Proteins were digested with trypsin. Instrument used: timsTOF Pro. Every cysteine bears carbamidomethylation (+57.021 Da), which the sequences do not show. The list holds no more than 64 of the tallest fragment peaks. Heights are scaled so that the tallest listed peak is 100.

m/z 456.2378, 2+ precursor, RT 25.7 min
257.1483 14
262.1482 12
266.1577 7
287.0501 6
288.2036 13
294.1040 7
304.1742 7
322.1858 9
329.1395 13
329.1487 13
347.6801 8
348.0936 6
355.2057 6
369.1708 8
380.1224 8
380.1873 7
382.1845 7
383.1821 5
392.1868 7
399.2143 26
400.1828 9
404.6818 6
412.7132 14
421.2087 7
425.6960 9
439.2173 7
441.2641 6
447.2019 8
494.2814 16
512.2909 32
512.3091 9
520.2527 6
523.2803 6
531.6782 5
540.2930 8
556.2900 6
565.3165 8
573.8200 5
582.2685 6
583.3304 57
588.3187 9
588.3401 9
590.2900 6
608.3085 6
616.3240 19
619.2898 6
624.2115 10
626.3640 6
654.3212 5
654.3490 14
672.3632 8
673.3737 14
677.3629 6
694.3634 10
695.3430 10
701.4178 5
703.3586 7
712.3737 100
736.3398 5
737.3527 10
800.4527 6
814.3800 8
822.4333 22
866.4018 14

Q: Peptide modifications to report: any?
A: The answer is no.

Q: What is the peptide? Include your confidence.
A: AQEAIHSR
Chance of being right: 99%

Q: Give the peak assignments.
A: y2 at 262.1482; int(AIH) at 322.1858; b3 at 329.1487; y6-H2O^2+ at 347.6801; y3-NH3 at 382.1845; y3 at 399.2143; b4 at 400.1828; y4-H2O at 494.2814; y4 at 512.2909; y5-H2O at 565.3165; y5 at 583.3304; y6-H2O at 694.3634; y6-NH3 at 695.3430; y6 at 712.3737; b7 at 737.3527; y7-H2O at 822.4333

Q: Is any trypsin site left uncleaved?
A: Missed sites: 0.

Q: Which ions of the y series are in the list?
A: y2, y3, y4, y5 and y6.

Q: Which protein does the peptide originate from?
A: Metal-dependent hydrolase (CCNA_01406, A0A0H3C6G1), residues 82 to 89.

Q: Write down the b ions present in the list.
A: b3, b4 and b7.